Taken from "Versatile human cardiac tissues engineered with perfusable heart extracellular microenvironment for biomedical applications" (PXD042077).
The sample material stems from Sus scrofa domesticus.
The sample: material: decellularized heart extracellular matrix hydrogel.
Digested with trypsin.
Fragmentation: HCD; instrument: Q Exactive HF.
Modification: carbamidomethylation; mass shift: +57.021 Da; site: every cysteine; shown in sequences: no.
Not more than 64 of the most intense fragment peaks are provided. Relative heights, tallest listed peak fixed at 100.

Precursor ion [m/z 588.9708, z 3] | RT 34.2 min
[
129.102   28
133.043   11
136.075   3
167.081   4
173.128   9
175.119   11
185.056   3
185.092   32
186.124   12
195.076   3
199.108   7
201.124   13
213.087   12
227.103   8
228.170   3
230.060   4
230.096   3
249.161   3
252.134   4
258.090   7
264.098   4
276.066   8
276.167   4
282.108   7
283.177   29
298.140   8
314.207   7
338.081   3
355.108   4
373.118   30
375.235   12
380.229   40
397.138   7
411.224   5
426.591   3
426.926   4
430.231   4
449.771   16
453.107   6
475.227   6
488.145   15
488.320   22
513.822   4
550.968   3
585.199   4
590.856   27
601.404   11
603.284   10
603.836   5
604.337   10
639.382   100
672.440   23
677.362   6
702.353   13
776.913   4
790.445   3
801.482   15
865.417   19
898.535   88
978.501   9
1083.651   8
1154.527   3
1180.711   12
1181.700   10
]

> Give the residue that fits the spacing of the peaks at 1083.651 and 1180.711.
A gap of 97.060 fits proline (P), residue mass 97.053.

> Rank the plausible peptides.
DPCDPPGKPEAIIVTR - confident

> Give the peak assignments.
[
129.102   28 ?
133.043   11 imm. C(cam)
136.075   3 ?
167.081   4 ?
173.128   9 VT-CO internal
175.119   11 y(1)
185.056   3 ?
185.092   32 a(2)
186.124   12 GK internal
195.076   3 b(2)-H2O
199.108   7 PE-CO internal
201.124   13 VT internal
213.087   12 b(2)
227.103   8 PE internal
228.170   3 ?
230.060   4 ?
230.096   3 PC-CO internal
249.161   3 ?
252.134   4 PPG internal
258.090   7 PC internal
264.098   4 ?
276.066   8 CD internal
276.167   4 y(2)
282.108   7 ?
283.177   29 PGK internal
298.140   8 PEA internal
314.207   7 IVT internal
338.081   3 ?
355.108   4 b(3)-H2O
373.118   30 b(3)
375.235   12 y(3)
380.229   40 PPGK internal
397.138   7 ?
411.224   5 PEAI internal
426.591   3 ?
426.926   4 ?
430.231   4 ?
449.771   16 y(8)++
453.107   6 ?
475.227   6 ?
488.145   15 b(4)
488.320   22 y(4)
513.822   4 y(9)++
550.968   3 ?
585.199   4 b(5)
590.856   27 y(11)++
601.404   11 y(5)
603.284   10 ?
603.836   5 ?
604.337   10 ?
639.382   100 y(12)++
672.440   23 y(6)
677.362   6 ?
702.353   13 ?
776.913   4 y(14)++
790.445   3 ?
801.482   15 y(7)
865.417   19 ?
898.535   88 y(8)
978.501   9 ?
1083.651   8 y(10)
1154.527   3 ?
1180.711   12 y(11)
1181.700   10 ?
]

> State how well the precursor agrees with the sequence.
m/z calculated: 588.9698. Resulting error: +1.7 ppm.

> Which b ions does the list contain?
b2, b3, b4 and b5.

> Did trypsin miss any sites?
No, none.

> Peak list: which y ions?
y1, y2, y3, y4, y5, y6, y7, y8, y9, y10, y11, y12 and y14.